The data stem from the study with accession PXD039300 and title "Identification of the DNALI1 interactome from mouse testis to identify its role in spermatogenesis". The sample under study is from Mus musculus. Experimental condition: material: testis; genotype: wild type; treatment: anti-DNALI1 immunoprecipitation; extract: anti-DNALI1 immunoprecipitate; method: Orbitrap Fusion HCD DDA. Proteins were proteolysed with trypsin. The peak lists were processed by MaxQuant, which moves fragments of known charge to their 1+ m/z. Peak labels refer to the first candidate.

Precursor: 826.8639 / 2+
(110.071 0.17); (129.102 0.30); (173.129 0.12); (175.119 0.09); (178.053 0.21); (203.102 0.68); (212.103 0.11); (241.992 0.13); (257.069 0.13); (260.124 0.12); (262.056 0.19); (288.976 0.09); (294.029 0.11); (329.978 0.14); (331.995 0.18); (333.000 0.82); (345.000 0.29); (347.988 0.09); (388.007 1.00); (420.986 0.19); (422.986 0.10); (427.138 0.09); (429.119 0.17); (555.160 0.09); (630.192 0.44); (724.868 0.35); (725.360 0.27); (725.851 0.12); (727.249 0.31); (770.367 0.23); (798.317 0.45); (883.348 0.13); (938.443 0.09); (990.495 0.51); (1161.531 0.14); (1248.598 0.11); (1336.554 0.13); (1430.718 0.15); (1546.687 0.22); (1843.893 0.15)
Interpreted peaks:
mz,ion
203.10,y2+
260.12,y3+
770.37,y8+
938.44,y10+
427.14,b3+
883.35,b7+
1336.55,b11+
110.07,imm(H)
Peptide: EC[+57.0215]HKC[+57.0215]PAPNLEGGPS
Estimated confidence: 80%